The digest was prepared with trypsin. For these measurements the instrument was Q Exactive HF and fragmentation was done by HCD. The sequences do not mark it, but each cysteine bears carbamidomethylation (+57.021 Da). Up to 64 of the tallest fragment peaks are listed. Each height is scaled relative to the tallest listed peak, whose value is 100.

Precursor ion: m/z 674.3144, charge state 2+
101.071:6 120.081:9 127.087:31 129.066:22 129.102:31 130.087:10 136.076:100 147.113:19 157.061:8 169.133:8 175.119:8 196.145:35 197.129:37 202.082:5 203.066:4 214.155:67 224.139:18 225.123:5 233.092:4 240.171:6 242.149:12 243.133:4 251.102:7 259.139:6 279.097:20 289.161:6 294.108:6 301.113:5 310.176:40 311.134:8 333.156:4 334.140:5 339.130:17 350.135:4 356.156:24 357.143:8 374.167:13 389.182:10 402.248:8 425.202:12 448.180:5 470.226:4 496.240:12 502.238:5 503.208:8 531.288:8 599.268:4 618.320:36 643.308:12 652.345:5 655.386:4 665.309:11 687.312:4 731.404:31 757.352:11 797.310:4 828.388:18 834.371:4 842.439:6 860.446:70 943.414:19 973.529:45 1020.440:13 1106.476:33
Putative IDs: {"QIYDANFADYK": "99%"}
Chemical formula: C62H86N14O20
Theoretical neutral mass: 1346.6143 Da
Bonds covered: 9 of 10
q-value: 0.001
Precursor neutral mass: 1346.614 Da
Ion assignments: a1 at 101.07, F immonium at 120.08, y1-H2O at 129.10, y1-NH3 at 130.09, Y immonium at 136.08, y1 at 147.11, a2 at 214.16, b2-H2O at 224.14, b2-NH3 at 225.12, b2 at 242.15, internal YD-CO at 251.10, internal YD at 279.10, internal DAN at 301.11, y2 at 310.18, internal ANF at 333.16, internal FAD at 334.14, internal YDA at 350.14, y3 at 425.20, internal DANF at 448.18, y4 at 496.24, b4-NH3 at 503.21, y5 at 643.31, parent-H2O++ at 665.31, b6-H2O at 687.31, y6 at 757.35, y7 at 828.39, b7-H2O at 834.37, y8 at 943.41, b9-H2O at 1020.44, y9 at 1106.48